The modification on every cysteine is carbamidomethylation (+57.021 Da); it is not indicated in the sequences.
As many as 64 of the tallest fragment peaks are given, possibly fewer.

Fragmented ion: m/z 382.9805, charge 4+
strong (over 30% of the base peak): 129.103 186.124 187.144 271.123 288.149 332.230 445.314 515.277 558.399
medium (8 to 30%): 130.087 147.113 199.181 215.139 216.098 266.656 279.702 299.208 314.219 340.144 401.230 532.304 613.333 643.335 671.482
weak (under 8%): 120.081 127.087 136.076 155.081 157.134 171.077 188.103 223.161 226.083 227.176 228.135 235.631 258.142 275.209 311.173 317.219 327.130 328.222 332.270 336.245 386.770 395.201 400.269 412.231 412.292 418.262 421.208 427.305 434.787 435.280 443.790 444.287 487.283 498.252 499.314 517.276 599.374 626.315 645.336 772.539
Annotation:
y1 +K	147.113
y2 +K	275.209
y3 +G	332.230
y4 +L	445.314
y4++	223.161
y5 +L	558.399
y5++	279.702
y6 +L	671.482
y6++	336.245
y7++ +T	386.770
y8++ +N	443.790
b2 +MR	288.149
b3 +L	401.230
b4 +N	515.277
b4++	258.142
b5 +Q	643.335
y1-H2O	129.103
y1-NH3	130.087
y3-H2O	314.219
y4-H2O	427.305
y8-H2O++	434.787
y8-NH3++	435.280
b2-NH3	271.123
b4-NH3	498.252
b5-NH3	626.315
b7-NH3++	421.208
a4	487.283
internal GK	186.124
internal TL-CO	187.144
internal NT-CO	188.103
internal LL-CO	199.181
internal TL	215.139
internal NT	216.098
internal LL	227.176
internal LN	228.135
internal LGK	299.208
internal TLL	328.222
internal LLGK	412.292
Peptide call: MRLNQNTLLLGKK (0.99)
Mods: none
Calculated monoisotopic mass: 1527.8919 Da
Cleavages seen: 11 of 12
Source protein: Alpha/beta-tubulin-N-acetyltransferase 9 (NAT9, Q9BTE0)
Protein positions: 1-13
Measured neutral mass: 1527.893 Da

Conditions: Organism of origin: Homo sapiens. Enzyme: trypsin. MS/MS fragmentation: HCD.